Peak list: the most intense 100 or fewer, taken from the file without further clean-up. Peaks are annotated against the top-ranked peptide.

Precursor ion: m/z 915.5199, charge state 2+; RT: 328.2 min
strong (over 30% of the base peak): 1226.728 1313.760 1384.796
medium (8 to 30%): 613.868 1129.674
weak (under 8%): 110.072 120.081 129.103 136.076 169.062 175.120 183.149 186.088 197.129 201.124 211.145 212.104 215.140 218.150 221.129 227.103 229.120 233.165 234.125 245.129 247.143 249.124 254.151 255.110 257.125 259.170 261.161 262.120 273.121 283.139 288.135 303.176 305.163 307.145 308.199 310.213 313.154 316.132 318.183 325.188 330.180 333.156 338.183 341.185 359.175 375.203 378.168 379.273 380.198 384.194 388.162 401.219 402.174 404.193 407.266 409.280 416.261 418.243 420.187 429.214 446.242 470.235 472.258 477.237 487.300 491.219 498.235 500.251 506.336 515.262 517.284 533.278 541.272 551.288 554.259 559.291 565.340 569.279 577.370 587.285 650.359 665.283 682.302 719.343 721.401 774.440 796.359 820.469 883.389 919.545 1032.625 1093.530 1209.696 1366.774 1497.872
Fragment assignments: 1226.728 is y12, 1313.760 is y13, 1384.796 is y14, 1129.674 is y11, 613.868 is y12++, 1497.872 is y15, 820.469 is y8, 919.545 is y9, 333.156 is b3, 721.401 is y7, 1209.696 is y12-NH3, 1032.625 is y10, 186.088 is b2, 650.359 is y6, 446.242 is b4, 429.214 is b4-NH3, 407.266 is int. PPLV, 375.203 is int. NFL, 487.300 is y5, 506.336 is int. PPLVV, 565.340 is y11++, 587.285 is b6-NH3, 120.081 is imm F, 577.370 is int. PPLVVA, 500.251 is b5-NH3, 418.243 is a4, 261.161 is int. FL, 183.149 is int. PL-CO, 211.145 is int. PL, 262.120 is int. NF, 416.261 is y4, 308.199 is int. PPL, 175.120 is y1, 233.165 is int. FL-CO, 234.125 is int. NF-CO, 305.163 is a3, 409.280 is int. PLVV, 316.132 is b3-NH3, 303.176 is y3, 310.213 is int. PLV, 169.062 is b2-NH3, 136.076 is imm Y
Candidate sequences:
#1 ANFLASPPLVVAYALAGR, 99%
Modifications: none; Formula: C86H136N22O22; Calculated mass: 1829.0200 Da; Error: +2.9 ppm; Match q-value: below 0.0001

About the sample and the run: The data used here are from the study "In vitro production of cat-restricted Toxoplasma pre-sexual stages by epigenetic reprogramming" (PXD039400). The study's record names Homo sapiens and Toxoplasma gondii RH. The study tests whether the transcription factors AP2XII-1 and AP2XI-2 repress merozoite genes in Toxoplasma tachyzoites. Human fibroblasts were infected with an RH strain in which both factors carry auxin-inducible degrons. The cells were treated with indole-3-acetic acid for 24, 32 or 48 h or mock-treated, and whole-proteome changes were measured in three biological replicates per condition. Sample details: strain: RH AP2XII-1 mAID / AP2XI-2 mAID; material: infected human foreskin fibroblast cells; genotype: AP2XII-1 and AP2XI-2 conditional double knockdown (auxin-inducible degron); treatment: indole-3-acetic acid (AP2 depletion); time: 48 h; medium: DMEM with 10% fetal bovine serum. Peptides were generated by digestion with trypsin. Source instrument: Q Exactive HF.